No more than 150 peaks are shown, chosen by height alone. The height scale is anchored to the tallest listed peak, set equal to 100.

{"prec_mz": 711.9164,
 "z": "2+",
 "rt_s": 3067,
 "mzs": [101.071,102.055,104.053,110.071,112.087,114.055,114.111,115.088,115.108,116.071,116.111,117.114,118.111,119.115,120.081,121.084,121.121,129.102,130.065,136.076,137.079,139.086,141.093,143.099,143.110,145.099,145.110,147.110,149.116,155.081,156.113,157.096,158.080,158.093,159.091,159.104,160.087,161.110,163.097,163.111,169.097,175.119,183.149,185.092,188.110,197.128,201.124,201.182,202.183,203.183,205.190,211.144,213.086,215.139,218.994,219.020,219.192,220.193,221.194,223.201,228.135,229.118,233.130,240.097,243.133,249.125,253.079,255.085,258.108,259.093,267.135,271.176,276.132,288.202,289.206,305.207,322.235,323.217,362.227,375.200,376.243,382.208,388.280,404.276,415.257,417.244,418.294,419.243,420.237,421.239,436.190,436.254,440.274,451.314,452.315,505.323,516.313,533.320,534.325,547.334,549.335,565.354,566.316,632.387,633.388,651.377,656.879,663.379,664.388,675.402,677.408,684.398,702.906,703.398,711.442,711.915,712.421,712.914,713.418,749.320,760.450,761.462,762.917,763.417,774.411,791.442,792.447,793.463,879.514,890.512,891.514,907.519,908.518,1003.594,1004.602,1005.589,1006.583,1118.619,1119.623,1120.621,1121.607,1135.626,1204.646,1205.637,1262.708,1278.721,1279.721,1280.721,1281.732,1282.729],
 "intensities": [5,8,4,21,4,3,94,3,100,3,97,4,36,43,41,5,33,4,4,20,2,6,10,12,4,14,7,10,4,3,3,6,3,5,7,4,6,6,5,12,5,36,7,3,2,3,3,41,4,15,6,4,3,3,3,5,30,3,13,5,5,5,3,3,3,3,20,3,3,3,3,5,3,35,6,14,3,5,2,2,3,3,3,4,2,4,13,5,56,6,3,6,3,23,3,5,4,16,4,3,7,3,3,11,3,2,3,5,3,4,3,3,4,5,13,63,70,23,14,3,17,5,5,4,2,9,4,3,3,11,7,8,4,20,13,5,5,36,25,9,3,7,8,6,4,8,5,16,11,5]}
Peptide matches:
- [iTRAQ8plex]-DIVQFVELR (99%)
Modified residues: an iTRAQ 8-plex tag on the N-terminus
Calculated monoisotopic mass: 1421.8185 Da
Precursor mass error: -0.2 ppm
Share of listed intensity explained: 53%
Bonds covered: 8 of 8
Order not shown by the fragments: none
Marked peaks: imm. Q at 101.071, imm. E at 102.055, imm. R-17 at 112.087, tag reporter at 114.111, tag reporter at 115.108, tag reporter at 116.111, tag reporter at 117.114, tag reporter at 118.111, tag reporter at 119.115, tag reporter at 121.121, y1-17 at 158.093, y1 at 175.119, y2-17 at 271.176, y2 at 288.202, y2 iso1 at 289.206, int(VQF) at 375.200, y3 at 417.244, b1 at 420.237, b1 iso1 at 421.239, a2 at 505.323, y4 at 516.313, b2 at 533.320, b2 iso1 at 534.325, b3 at 632.387, b3 iso1 at 633.388, y5 at 663.379, y5 iso1 at 664.388, p-18^2+ at 702.906, p-17^2+ at 703.398, p^2+ at 711.915, p^2+ iso1 at 712.421, b4 at 760.450, y6-17 at 774.411, y6 at 791.442, y6 iso1 at 792.447, y7 at 890.512, y7 iso1 at 891.514, b5 at 907.519, b5 iso1 at 908.518, y8 at 1003.594, y8 iso1 at 1004.602, b6 at 1006.583, b7 at 1135.626

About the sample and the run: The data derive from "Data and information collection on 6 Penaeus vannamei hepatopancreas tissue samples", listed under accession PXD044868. Species: Penaeus vannamei. Conditions of this sample: material: hepatopancreas; treatment: white spot syndrome virus infection; time: 12 h post infection. Proteolysis was carried out with trypsin. The instrument used was Q Exactive HF.